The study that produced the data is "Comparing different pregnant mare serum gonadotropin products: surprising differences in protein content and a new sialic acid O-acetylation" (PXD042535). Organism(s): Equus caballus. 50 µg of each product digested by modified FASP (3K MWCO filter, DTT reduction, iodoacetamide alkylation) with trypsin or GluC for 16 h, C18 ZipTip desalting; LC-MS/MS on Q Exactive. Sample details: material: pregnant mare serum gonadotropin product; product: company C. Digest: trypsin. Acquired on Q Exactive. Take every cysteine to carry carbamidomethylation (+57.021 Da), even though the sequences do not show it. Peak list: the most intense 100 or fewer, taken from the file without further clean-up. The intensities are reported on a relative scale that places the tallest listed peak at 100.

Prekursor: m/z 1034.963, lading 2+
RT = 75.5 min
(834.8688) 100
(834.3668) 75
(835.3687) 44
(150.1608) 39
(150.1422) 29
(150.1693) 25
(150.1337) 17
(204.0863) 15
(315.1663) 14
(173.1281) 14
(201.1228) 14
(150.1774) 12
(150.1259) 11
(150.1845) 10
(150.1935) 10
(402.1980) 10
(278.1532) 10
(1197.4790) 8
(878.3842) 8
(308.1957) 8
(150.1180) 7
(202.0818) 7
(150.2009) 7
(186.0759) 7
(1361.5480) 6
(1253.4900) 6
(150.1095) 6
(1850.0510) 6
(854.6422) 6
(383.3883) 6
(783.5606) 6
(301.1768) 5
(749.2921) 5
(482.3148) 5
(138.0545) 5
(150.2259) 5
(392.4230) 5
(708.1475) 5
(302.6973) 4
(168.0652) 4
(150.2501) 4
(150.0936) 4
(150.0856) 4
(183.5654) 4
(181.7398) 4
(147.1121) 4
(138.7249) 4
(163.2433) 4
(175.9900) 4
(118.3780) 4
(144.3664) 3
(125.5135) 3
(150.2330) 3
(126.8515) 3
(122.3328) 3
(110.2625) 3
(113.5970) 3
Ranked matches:
- SINSPPLYCDSEIDAEMK (medium)
Measured neutral mass: 2067.911 Da
Ions assigned: 834.87 -> y(14)(2+) isotope; 834.37 -> y(14)(2+); 835.37 -> y(14)(2+) 2nd isotope; 315.17 -> b(3); 173.13 -> a(2); 201.12 -> b(2); 402.20 -> b(4); 278.15 -> y(2); 1197.48 -> y(10); 308.20 -> int(PPL); 147.11 -> y(1)